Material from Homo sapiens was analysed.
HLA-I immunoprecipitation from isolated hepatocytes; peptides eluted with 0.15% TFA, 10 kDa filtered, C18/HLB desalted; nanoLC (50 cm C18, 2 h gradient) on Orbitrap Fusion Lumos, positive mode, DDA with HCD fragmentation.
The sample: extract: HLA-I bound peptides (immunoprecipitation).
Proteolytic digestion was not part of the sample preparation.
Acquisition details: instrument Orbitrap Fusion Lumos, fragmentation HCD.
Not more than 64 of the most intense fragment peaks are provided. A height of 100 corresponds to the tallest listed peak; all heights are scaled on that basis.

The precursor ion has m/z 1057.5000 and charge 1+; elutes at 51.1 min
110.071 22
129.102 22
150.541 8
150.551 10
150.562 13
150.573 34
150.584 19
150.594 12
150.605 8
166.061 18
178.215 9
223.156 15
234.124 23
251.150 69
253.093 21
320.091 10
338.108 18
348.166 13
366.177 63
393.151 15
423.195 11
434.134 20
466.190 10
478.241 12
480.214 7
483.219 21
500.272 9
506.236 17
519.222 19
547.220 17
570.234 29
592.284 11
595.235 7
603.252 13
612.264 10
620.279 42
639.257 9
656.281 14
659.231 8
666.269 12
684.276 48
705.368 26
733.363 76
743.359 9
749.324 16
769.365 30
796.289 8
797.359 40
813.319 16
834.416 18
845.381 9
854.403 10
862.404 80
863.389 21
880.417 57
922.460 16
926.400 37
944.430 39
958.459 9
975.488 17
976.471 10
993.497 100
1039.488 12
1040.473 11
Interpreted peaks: 251.150 [b2 +IH], 366.177 [b3 +D], 423.195 [b4 +G], 570.234 [b5 +M(ox)], 684.276 [b6 +N], 797.359 [b7 +L], 926.400 [b8 +E], 743.359 [y7-CH4SO], 880.417 [y8-CH4SO], 506.236 [b5-CH4SO], 620.279 [b6-CH4SO], 666.269 [b6-H2O], 733.363 [b7-CH4SO], 862.404 [b8-CH4SO], 223.156 [a2], 656.281 [a6], 769.365 [a7], 993.497 [p-CH4SO], 1039.488 [p-H2O], 1040.473 [p-NH3], 320.091 [DGM(ox) internal], 434.134 [DGM(ox)N internal], 110.071 [Imm-H]
Candidates, best first: {"IHDGM(ox)NLEL": "confident"}
Modified residues: oxidation on M5 | Chemical formula: C44H72N12O16S | Mass error: +1.6 ppm | Intensity explained: 57% | Protein: Ubiquitin-like protein 5 (UBL5, Q9BZL1) | Residues: 62-70 | Organism: Homo sapiens | Observed mass: 1056.493 Da